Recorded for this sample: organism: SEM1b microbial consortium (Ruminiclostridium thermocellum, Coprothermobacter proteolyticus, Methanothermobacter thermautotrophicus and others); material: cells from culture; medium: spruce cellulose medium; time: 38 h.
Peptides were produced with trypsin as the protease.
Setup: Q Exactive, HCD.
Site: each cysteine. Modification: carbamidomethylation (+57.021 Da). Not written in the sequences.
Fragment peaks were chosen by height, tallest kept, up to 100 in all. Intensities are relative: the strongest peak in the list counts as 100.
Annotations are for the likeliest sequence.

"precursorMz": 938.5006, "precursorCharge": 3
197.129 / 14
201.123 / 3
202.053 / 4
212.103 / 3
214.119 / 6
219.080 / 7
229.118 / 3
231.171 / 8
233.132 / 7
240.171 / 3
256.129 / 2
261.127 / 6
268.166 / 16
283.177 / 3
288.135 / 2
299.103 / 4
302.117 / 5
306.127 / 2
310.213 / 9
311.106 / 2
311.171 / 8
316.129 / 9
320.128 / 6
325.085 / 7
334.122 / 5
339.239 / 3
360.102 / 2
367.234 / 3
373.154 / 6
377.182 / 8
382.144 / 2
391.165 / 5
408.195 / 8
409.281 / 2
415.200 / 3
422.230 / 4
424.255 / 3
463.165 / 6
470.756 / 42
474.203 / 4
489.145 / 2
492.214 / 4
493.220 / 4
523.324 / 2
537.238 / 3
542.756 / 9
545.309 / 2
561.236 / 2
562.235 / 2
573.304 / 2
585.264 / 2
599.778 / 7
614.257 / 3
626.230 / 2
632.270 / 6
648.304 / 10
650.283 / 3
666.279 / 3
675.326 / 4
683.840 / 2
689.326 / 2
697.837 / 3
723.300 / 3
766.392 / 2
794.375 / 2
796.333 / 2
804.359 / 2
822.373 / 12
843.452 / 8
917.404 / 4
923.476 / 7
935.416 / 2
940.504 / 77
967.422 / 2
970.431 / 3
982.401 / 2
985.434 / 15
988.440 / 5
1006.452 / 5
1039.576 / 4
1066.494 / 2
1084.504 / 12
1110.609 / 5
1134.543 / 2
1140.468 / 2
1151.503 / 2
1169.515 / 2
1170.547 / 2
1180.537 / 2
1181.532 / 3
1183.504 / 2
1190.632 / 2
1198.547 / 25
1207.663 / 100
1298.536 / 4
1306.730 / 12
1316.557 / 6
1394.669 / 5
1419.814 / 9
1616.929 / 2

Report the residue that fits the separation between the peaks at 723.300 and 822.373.
Peak-to-peak difference 99.073; matches valine (V), residue mass 99.068.

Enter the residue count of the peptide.
25 amino acid residues.

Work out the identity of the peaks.
y(11) = 1207.663, y(8) = 940.504, y(8)(2+) = 470.756, b(10) = 1198.547, int(VPA) = 268.166, b(8) = 985.434, b(2)-CH4SO = 197.129, y(12) = 1306.730, b(7) = 822.373, b(9) = 1084.504, y(13) = 1419.814, int(PVI) = 310.213, b(3) = 408.195, y(7) = 843.452, int(VNP) = 311.171, int(YVN) = 377.182, y(8)-NH3 = 923.476, a(2) = 233.132, b(2) = 261.127, int(VN) = 214.119, y(10) = 1110.609, b(12) = 1394.669, y(9) = 1039.576, y(7)(2+) = 422.230, int(NP) = 212.103, b(5) = 666.279, int(NPVI) = 424.255, b(4) = 537.238, int(VPAV) = 367.234, b(6) = 723.300, b(10)-CH4SO = 1134.543, a(7) = 794.375, b(7)-H2O = 804.359, b(9)-H2O = 1066.494, y(11)-NH3 = 1190.632, int(PVIV) = 409.281, b(8)-H2O = 967.422, a(10) = 1170.547, b(10)-H2O = 1180.537

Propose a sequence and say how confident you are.
  M(ox)LFEEGVYVNPVIVPAVPPGQCLLR, 0.99

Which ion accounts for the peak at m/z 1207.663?
The ion observed at m/z 1207.663 is y(11). It represents the last 11 residues (PAVPPGQCLLR), charge 1+.